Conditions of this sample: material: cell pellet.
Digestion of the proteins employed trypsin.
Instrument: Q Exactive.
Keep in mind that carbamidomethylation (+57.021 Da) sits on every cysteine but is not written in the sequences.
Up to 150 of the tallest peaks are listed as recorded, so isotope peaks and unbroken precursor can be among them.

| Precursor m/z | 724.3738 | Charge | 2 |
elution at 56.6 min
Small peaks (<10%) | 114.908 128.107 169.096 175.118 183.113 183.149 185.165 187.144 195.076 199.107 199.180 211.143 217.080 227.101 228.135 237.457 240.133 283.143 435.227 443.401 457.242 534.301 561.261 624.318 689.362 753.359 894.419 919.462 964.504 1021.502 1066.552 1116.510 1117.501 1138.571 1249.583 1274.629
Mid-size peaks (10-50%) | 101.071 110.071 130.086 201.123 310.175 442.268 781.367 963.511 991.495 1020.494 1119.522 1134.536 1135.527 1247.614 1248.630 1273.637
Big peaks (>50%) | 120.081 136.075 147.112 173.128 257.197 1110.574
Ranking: {"TVLNTTEPLFYK + a sodium ion in place of a proton (+21.982 Da) (site open)": 0.90}
Observed mass: 1446.733 Da
Peak labels: 147.112 = y1 +K; 310.175 = y2 +Y; 457.242 = y3 +F; 919.462 = y7; 1020.494 = y8 +T; 1134.536 = y9 +N; 1247.614 = y10 +L; 624.318 = y10²⁺; 201.123 = b2 +TV; 781.367 = b7; 991.495 = b9 +PL; 1138.571 = b10 +F; 130.086 = y1-NH3; 183.113 = b2-H2O; 173.128 = a2; 963.511 = a9; 1110.574 = a10; 183.149 = int PL-CO; 211.143 = int PL; 228.135 = int LN; 120.081 = imm. F; 136.075 = imm. Y; 1021.502 = y8 isotope